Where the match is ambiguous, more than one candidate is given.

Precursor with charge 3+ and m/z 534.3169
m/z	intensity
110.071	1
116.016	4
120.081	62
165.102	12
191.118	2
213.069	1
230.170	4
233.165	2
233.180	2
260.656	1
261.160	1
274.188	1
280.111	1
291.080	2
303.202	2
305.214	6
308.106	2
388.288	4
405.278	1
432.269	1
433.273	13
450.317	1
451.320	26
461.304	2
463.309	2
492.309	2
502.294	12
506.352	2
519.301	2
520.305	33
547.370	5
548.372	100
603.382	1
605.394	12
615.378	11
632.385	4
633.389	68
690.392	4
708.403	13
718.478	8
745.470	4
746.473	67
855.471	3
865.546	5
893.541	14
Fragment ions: y1 +K[TMTpro] (451.320) | y2 +P (548.372) | y3 +C[Carbamidomethyl] (708.403) | y4 +F (855.471) | b1 +[TMTpro]-Q (433.273) | b2 +S (520.305) | b3 +L (633.389) | b4 +L (746.473) | b5 +F (893.541) | y3-H2O (690.392) | b2-H2O (502.294) | b3-H2O (615.378) | a1 (405.278) | a2 (492.309) | a3 (605.394) | a4 (718.478) | a5 (865.546) | int. LF-CO (233.165) | int. LF (261.160) | int. FC[Carbamidomethyl]-CO (280.111) | int. FC[Carbamidomethyl] (308.106) | imm. F (120.081) | tag ion (305.214)
Match: [TMTpro]-QSLLFC[Carbamidomethyl]PK[TMTpro] (secure)
Modifications: a TMTpro tag on the N-terminus, carbamidomethylation on C6 and a TMTpro tag on K8; Elemental formula: C61[13C]14H123N13[15N]4O18S; Calculated mass: 1599.9304 Da; Precursor mass error: -0.9 ppm; Explained intensity: 89%; Bond coverage: 7 of 7; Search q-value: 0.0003; Order not fixed by the main ion series: none

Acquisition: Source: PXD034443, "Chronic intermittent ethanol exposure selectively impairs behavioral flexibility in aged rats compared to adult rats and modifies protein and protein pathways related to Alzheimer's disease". Sample from Rattus norvegicus. Sample conditions: material: hippocampus; time: young adult (8 weeks old at start); tmt mix: ethanol gavage and water gavage rats; fraction: 19. The peptides come from proteins digested with trypsin. Acquisition was done on Q Exactive HF.